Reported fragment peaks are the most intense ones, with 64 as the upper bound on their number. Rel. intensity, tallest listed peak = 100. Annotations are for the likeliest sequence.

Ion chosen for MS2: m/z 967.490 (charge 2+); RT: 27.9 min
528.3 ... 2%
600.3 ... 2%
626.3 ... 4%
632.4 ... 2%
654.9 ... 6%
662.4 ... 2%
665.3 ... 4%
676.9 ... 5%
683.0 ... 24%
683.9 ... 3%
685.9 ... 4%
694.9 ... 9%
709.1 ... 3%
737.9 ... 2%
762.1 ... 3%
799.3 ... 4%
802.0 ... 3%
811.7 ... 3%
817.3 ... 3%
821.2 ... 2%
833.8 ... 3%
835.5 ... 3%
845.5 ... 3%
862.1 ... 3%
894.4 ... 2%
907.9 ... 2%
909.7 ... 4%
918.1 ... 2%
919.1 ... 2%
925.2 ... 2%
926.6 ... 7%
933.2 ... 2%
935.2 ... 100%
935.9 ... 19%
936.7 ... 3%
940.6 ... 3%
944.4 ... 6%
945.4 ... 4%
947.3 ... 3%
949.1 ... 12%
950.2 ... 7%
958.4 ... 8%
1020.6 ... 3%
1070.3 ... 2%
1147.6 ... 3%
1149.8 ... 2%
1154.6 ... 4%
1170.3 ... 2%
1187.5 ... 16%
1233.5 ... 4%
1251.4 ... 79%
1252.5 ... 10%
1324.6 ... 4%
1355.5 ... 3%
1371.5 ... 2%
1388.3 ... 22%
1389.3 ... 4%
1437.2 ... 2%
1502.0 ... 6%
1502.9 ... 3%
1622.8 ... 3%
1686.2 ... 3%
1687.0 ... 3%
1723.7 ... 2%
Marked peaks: y10 at 1154.6, y11 +P at 1251.4, y11++ at 626.3, y12 +H at 1388.3, y12++ at 694.9, y14++ +TI at 802.0, y15++ +S at 845.5, b6 at 683.0, b12 at 1355.5, y11-H2O at 1233.5, y12-NH3 at 1371.5, b5-H2O at 528.3, b6-H2O at 665.3, prec-H2O++ at 958.4, b6 M+1 at 683.9, y11 M+1 at 1252.5, y12 M+1 at 1389.3
Proposed peptide: LMSTIHPEGNQFM(ox)IATK
Certainty: fairly confident
Other possibilities: -
PTMs: oxidation on M13 | Molecular formula: C84H136N22O26S2 | Theoretical neutral mass: 1932.9438 Da | Share of listed intensity explained: 40% | From protein: P-type Ca(2+) transporter (C8U37_10563, A0A2T5IMW7) | Protein's organism: Trichococcus patagoniensis | Precursor neutral mass: 1932.965 Da | Residues whose order the peaks leave open: L1-M2, T4-I5, E8-F12, M13-K17

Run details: Origin (species): Trichococcus patagoniensis. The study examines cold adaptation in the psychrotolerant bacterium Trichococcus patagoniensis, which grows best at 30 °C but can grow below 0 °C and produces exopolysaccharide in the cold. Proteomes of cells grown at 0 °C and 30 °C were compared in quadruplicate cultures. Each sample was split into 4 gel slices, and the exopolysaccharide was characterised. Recorded for this sample: strain: DSM 18806T; material: cells; treatment: growth at 30 °C; extract: French press lysate, in-gel tryptic digest; fraction: gel slice a. The digesting enzyme was trypsin. Fragment spectra were generated by CID and measured on LTQ Orbitrap. Low-resolution MS/MS; allow 0.5 m/z on fragment masses.